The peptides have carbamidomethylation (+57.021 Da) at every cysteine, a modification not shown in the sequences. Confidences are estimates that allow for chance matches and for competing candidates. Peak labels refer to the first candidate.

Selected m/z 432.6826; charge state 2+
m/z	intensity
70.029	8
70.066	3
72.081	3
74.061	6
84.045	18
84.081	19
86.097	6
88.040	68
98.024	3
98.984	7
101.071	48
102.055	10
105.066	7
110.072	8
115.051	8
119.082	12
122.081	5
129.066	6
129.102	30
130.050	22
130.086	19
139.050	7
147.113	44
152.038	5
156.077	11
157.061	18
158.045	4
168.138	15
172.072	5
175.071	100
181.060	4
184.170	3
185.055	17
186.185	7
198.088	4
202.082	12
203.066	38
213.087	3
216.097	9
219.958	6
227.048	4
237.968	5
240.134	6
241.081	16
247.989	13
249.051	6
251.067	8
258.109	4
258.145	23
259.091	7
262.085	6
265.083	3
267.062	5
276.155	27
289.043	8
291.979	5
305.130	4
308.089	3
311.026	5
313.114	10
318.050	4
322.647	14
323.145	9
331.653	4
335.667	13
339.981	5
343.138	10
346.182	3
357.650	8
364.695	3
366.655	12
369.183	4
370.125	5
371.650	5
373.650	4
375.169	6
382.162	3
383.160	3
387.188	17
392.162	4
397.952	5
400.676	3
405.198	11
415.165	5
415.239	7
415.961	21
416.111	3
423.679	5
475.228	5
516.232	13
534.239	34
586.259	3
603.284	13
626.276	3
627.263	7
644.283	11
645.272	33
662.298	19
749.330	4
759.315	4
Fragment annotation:
m/z 84.045: imm(E-H2O)
m/z 84.081: imm(K-NH3)
m/z 88.040: a(1)
m/z 101.071: imm(Q)
m/z 102.055: imm(E)
m/z 129.102: y(1)-H2O
m/z 130.086: y(1)-NH3
m/z 147.113: y(1)
m/z 175.071: a(2)
m/z 185.055: b(2)-H2O
m/z 198.088: int SQ-H2O
m/z 203.066: b(2)
m/z 216.097: int SQ
m/z 241.081: int EE-H2O
m/z 258.109: int QE
m/z 258.145: y(2)-H2O
m/z 259.091: int EE
m/z 276.155: y(2)
m/z 313.114: b(3)-H2O
m/z 322.647: y(5)-H2O++
m/z 331.653: y(5)++
m/z 366.655: y(6)-NH3++
m/z 375.169: y(6)++
m/z 387.188: y(3)-H2O
m/z 405.198: y(3)
m/z 423.679: precursor-H2O++
m/z 516.232: y(4)-H2O
m/z 534.239: y(4)
m/z 644.283: y(5)-H2O
m/z 645.272: y(5)-NH3
m/z 662.298: y(5)
m/z 749.330: y(6)
Top hit: DSQEEEK 0.99
Molecular formula: C33H53N9O18
Calculated mass: 863.3509 Da
Precursor mass error: -0.2 ppm
Intensity explained: 61%
Cleavages seen: 6 of 6
Order not fixed by the main ion series: none

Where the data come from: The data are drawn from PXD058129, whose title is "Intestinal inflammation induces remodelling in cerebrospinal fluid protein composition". Species of origin: Mus musculus. Experimental condition: material: cerebrospinal fluid; extract: ENRICH-iST bead enrichment. Protease used: trypsin. The instrument in this experiment was Q Exactive.